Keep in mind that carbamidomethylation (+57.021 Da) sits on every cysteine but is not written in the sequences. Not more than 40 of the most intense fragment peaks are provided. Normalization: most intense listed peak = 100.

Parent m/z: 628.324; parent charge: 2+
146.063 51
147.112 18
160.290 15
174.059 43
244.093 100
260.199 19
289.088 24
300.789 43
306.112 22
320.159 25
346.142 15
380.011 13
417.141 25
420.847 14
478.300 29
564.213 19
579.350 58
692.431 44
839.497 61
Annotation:
* 147.11 = y1+
* 260.20 = y2+
* 478.30 = y4+
* 579.35 = y5+
* 692.43 = y6+
* 839.50 = y7+
* 174.06 = b1+
* 289.09 = b2+
* 417.14 = b3+
* 564.21 = b4+
* 146.06 = a1+
* 244.09 = int. DQ
* 320.16 = int. TAF
Leading candidate: (ac)-MDQFITAFLK 0.99
Formula: C59H90N12O16S
Theoretical neutral mass: 1254.6318 Da
Explained intensity: 81%
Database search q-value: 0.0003
Taxon: Rattus norvegicus
Order taken from the database: A7-F8

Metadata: The analysed material came from Rattus norvegicus. Conditions of this sample: strain: Sprague-Dawley; material: liver; treatment: none (standard diet alone); dose: 0 mg/kg body weight; medium: standard diet; time: 12 weeks. The protease used was trypsin. Recorded with HCD fragmentation (instrument: Q Exactive).